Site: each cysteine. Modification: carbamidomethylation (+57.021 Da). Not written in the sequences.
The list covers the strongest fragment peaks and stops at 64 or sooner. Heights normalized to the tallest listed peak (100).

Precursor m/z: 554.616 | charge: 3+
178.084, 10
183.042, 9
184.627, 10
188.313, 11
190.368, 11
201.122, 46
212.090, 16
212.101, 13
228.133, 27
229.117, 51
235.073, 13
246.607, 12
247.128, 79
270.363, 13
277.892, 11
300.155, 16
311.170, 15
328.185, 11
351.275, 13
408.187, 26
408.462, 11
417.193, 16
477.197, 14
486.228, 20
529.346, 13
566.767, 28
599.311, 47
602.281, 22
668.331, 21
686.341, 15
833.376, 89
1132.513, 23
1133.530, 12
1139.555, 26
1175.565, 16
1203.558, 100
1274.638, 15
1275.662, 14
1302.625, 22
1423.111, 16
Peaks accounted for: 247.128 [y2], 486.228 [b4], 599.311 [b5], 300.155 [b5^2], 686.341 [b6], 833.376 [b7], 417.193 [b7^2], 1132.513 [b10], 566.767 [b10^2], 1203.558 [b11], 602.281 [b11^2], 1302.625 [b12], 229.117 [y2-H2O], 668.331 [b6-H2O], 408.187 [b7-H2O^2], 1139.555 [b11-CH4SO], 1175.565 [a11], 1274.638 [a12], 201.122 [int. IS], 228.133 [int. GAV], 235.073 [int. SM(+15.99)], 328.185 [int. VLD], 477.197 [int. EISM(+15.99)]
Peptide: ERAEISM(+15.99)LEGAVLDI
Estimated confidence: firm
Modified residues: oxidation on M7
Monoisotopic mass: 1660.8342 Da
Intensity explained: 78%
Bond coverage: 8 of 14
Species: Schistosoma japonicum
Precursor neutral mass: 1660.826 Da
Residues whose order the peaks leave open: E1-E4, L8-G10, D14-I15

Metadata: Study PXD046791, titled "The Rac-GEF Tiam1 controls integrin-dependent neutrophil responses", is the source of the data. Taxonomy: Mus musculus. Conditions of this sample: material: neutrophils; treatment: fMLP; bait GST-Rac1-G15A; extract: GST-Rac1-G15A pull-down, high-pH reversed-phase fractions. Peptides were produced with trypsin as the protease. Spectra from Orbitrap Fusion Lumos, fragmentation method HCD.